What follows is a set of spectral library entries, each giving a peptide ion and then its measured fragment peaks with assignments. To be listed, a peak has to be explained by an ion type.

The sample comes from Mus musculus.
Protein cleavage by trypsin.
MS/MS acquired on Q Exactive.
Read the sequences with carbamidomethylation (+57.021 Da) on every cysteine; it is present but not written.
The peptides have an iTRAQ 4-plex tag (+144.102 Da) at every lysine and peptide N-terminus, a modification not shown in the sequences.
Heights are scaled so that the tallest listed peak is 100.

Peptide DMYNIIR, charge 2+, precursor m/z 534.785
136.076, 62 <immonium Y>;
145.108, 62 <intact tag>;
158.092, 17 <y1-NH3+>;
175.119, 100 <y1+>;
260.136, 42 <b1+>;
271.177, 13 <y2-NH3+>;
391.175, 14 <b2+>;
409.154, 13 <int(MYN)>;
515.330, 18 <y4+>;
554.241, 19 <b3+>;
668.284, 78 <b4+>;
678.394, 28 <y5+>;
781.367, 24 <b5+>;
809.434, 69 <y6+>
P(correct): 0.99

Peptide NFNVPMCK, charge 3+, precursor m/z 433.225
104.053, 2 <immonium M>;
120.081, 12 <immonium F>;
133.043, 4 <immonium C(cam)>;
145.108, 16 <intact tag>;
201.106, 16 <int(PM-CO)>;
229.101, 5 <int(PM)>;
231.157, 4 <a1+>;
259.152, 35 <b1+>;
262.118, 2 <int(FN)>;
291.215, 41 <y1+>;
340.173, 6 <y4++>;
378.226, 9 <a2+>;
389.132, 1 <int(PMC)>;
406.221, 28 <b2+>;
451.246, 79 <y2+>;
492.269, 20 <a3+>;
503.238, 2 <b3-NH3+>;
520.264, 100 <b3+>;
582.287, 44 <y3+>;
591.338, 11 <a4+>;
602.305, 1 <b4-NH3+>;
619.332, 20 <b4+>;
679.340, 24 <y4+>
P(correct): 0.99